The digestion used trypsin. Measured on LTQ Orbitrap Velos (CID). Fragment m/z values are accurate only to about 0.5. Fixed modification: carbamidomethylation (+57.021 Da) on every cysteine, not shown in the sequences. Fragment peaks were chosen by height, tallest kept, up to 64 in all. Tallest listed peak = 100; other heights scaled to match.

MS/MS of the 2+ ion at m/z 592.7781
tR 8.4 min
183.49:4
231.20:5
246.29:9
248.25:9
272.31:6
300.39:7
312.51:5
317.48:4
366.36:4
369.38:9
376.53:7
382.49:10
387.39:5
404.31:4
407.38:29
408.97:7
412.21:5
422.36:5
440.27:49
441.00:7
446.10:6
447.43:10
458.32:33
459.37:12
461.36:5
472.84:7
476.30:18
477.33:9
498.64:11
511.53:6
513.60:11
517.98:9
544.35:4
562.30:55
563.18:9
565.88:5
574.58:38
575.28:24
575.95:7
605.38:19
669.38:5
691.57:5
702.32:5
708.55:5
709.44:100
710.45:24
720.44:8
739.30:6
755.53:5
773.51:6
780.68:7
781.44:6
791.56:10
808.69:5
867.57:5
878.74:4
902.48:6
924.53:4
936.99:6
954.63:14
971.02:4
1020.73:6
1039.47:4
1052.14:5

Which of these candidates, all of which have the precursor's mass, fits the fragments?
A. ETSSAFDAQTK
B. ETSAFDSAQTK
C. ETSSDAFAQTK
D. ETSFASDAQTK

A

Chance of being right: 0.99
Fragment matches: 248.25 = y2 | 447.43 = y4 | 458.32 = b5-H2O | 459.37 = b5-H2O isotope | 476.30 = b5 | 544.35 = y5-H2O | 562.30 = y5 | 563.18 = y5 isotope | 605.38 = b6-H2O | 709.44 = y6 | 710.45 = y6 isotope | 720.44 = b7-H2O | 867.57 = y8 | 954.63 = y9